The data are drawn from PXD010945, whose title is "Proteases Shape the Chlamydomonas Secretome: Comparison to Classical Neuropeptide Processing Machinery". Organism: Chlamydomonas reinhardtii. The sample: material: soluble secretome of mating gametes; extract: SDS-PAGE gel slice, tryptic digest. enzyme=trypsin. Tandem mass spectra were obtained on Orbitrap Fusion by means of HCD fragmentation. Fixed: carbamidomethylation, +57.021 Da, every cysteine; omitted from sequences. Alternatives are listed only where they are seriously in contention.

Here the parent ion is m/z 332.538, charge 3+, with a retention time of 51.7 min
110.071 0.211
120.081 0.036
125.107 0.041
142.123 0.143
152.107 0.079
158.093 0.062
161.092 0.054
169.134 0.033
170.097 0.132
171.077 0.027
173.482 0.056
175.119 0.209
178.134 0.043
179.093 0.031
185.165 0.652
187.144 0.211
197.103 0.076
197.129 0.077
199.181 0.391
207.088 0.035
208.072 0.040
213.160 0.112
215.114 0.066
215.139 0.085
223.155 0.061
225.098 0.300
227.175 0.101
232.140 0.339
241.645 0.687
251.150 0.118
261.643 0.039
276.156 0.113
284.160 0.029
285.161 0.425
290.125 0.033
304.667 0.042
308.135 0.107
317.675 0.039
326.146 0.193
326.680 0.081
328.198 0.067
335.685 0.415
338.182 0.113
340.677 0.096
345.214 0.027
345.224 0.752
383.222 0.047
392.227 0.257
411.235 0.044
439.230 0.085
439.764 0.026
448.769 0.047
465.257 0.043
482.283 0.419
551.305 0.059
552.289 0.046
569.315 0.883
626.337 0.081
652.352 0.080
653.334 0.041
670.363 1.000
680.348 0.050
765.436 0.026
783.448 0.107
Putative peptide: VLLTSHLGR (confident)
Formula: C44H78N14O12; Neutral mass: 994.592 Da; Order not shown by the fragments: none
Peak assignments:
| m/z | ion |
|---|---|
| 110.071 | imm H |
| 158.093 | y(1)-NH3 |
| 175.119 | y(1) |
| 185.165 | a(2) |
| 187.144 | internal-LT-CO |
| 197.103 | internal-SH-CO |
| 197.129 | internal-LT-H2O |
| 199.181 | internal-LL-CO |
| 207.088 | internal-SH-H2O |
| 213.160 | b(2) |
| 215.114 | y(2)-NH3 |
| 215.139 | internal-LT |
| 223.155 | internal-HL-CO |
| 225.098 | internal-SH |
| 227.175 | internal-LL |
| 232.140 | y(2) |
| 241.645 | y(4)^2 |
| 251.150 | internal-HL |
| 276.156 | y(5)-H2O^2 |
| 285.161 | y(5)^2 |
| 308.135 | internal-TSH-H2O |
| 326.146 | internal-TSH |
| 326.680 | y(6)-H2O^2 |
| 328.198 | y(3)-NH3 |
| 335.685 | y(6)^2 |
| 338.182 | internal-SHL |
| 345.224 | y(3) |
| 383.222 | y(7)-H2O^2 |
| 392.227 | y(7)^2 |
| 439.230 | internal-LTSH |
| 439.764 | y(8)-H2O^2 |
| 448.769 | y(8)^2 |
| 465.257 | y(4)-NH3 |
| 482.283 | y(4) |
| 551.305 | y(5)-H2O |
| 552.289 | y(5)-NH3 |
| 569.315 | y(5) |
| 652.352 | y(6)-H2O |
| 653.334 | y(6)-NH3 |
| 670.363 | y(6) |
| 765.436 | y(7)-H2O |
| 783.448 | y(7) |